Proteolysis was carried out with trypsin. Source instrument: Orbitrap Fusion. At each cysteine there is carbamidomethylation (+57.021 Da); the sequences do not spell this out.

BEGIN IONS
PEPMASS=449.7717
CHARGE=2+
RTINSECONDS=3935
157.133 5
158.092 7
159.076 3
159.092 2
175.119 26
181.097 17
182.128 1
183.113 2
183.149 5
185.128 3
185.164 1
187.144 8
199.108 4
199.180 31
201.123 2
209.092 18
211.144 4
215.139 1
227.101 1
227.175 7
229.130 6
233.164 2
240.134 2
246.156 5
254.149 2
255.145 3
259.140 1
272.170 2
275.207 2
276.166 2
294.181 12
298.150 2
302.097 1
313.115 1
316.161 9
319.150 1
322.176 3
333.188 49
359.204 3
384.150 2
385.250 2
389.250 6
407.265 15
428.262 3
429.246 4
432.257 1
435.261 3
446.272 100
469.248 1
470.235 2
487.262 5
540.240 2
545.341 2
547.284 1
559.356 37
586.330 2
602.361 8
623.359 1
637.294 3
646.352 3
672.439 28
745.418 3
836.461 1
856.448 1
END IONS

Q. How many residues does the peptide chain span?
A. Residues: 8.

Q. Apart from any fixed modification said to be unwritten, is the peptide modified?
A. None.

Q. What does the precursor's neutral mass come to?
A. Computed: 897.529 Da. Method: (m/z − 1.00728) × 2.

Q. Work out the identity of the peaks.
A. 175.119: y1 +R, 246.156: y2 +A, 333.188: y3 +S, 446.272: y4 +I, 559.356: y5 +I, 672.439: y6 +L, 385.250: y7++ +P, 227.101: b2 +EP, 158.092: y1-NH3, 229.130: y2-NH3, 316.161: y3-NH3, 428.262: y4-H2O, 429.246: y4-NH3, 209.092: b2-H2O, 322.176: b3-H2O, 435.261: b4-H2O, 199.108: a2, 159.076: internal SA, 183.113: internal IS-H2O, 183.149: internal PL-CO, 199.180: internal LI-CO, 201.123: internal IS, 211.144: internal PL, 227.175: internal LI

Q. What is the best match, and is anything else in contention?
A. EPLIISAR
P(correct): 99%
Not ruled out: none
Likely co-fragmented peptide: TLGGFQVVDREK (3+, m/z 450.25): 215.139: b2, 432.257: y3, 547.284: y4, 646.352: y5, 745.418: y6